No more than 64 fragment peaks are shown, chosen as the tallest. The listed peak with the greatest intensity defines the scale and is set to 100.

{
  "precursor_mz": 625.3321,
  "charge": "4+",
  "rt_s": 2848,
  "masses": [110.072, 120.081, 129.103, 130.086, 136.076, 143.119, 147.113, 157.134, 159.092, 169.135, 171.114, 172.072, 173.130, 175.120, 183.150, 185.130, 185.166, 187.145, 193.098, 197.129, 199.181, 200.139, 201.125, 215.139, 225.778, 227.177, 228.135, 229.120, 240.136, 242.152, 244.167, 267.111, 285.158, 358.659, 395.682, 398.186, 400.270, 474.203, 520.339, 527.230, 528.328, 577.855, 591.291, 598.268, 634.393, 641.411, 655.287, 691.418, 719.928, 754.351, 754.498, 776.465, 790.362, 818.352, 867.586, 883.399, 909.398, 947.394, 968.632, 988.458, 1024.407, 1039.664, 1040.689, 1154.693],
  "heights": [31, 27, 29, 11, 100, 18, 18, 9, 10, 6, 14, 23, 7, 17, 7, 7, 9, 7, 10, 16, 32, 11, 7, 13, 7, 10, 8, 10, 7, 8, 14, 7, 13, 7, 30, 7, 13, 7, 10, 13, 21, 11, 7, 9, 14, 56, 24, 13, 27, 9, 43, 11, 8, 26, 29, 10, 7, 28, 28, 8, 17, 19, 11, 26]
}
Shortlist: {"LM(+15.99)HEAGYELGNLDATLILQRPK": 0.99}
Theoretical neutral mass: 2497.2999 Da; Error: -0.2 ppm; Explained intensity: 81%; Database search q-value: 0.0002; Neutral mass: 2497.299 Da; Order taken from the database: L1-H3
Interpreted peaks:
immonium H: 110.072
y1-H2O: 129.103
y1-NH3: 130.086
immonium Y: 136.076
int(LG-CO): 143.119
y1: 147.113
int(LG): 171.114
int(GN): 172.072
int(TL-CO): 187.145
b2-CH4SO: 197.129
int(LI-CO): 199.181
int(NL-CO): 200.139
int(LD-CO): 201.125
int(TL): 215.139
int(LI): 227.177
int(NL): 228.135
int(LD): 229.120
int(LQ): 242.152
y2: 244.167
int(HE): 267.111
int(LGN): 285.158
b3: 398.186
y3: 400.270
b8(2+): 474.203
y9(2+): 520.339
b4: 527.230
y4: 528.328
y10(2+): 577.855
b6-CH4SO: 591.291
b5: 598.268
y11(2+): 634.393
y5: 641.411
b6: 655.287
y12(2+): 691.418
y13(2+): 719.928
b7-CH4SO: 754.351
y6: 754.498
y14(2+): 776.465
a7: 790.362
b7: 818.352
y7: 867.586
b8-CH4SO: 883.399
b8: 947.394
y8: 968.632
y9: 1039.664
y10: 1154.693

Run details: Proteolytic enzyme: trypsin. The fragments were produced by HCD.